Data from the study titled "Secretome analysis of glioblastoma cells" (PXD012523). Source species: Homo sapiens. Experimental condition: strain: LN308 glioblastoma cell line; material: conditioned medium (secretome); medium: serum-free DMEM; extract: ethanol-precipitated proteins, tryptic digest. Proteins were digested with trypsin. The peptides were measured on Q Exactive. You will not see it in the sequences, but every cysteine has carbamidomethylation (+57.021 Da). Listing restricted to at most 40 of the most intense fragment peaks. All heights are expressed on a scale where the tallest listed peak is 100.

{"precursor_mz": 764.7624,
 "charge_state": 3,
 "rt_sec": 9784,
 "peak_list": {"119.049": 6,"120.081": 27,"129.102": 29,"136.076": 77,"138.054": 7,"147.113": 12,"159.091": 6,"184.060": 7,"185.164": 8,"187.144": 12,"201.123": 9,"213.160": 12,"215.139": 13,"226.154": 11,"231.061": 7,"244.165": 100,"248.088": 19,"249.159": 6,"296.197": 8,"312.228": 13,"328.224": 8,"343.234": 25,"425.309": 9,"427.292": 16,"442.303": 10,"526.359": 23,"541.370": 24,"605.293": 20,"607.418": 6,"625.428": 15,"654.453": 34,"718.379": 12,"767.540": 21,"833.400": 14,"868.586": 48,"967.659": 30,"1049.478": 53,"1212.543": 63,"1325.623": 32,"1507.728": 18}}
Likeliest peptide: KDDFVLDSEYLVTLLVVVPK
Probability correct: 0.99
Other contenders: nothing close
Formula: C108H174N22O32
Monoisotopic mass: 2291.2665 Da
Intensity explained: 89%
Cleavages seen: 14 of 19
Protein: V-type proton ATPase subunit C 1 (ATP6V1C1, P21283)
Protein's organism: Homo sapiens
Measured neutral mass: 2291.265 Da
Order not shown by the fragments: K1-V5, S8-E9
Annotation: y1 = 147.11 | y2 = 244.17 | y3 = 343.23 | y4 = 442.30 | y5 = 541.37 | y6 = 654.45 | y7 = 767.54 | y8 = 868.59 | y9 = 967.66 | b5 = 605.29 | b6 = 718.38 | b7 = 833.40 | b9 = 1049.48 | b10 = 1212.54 | b11 = 1325.62 | y1-H2O = 129.10 | y2-H2O = 226.15 | b13-H2O = 1507.73 | int VL-CO = 185.16 | int TL-CO = 187.14 | int VT = 201.12 | int VL = 213.16 | int TL = 215.14 | int DD = 231.06 | int VVP = 296.20 | int LVV = 312.23 | int TLL = 328.22 | int LLVV = 425.31 | int LVTL = 427.29 | immonium F = 120.08 | immonium Y = 136.08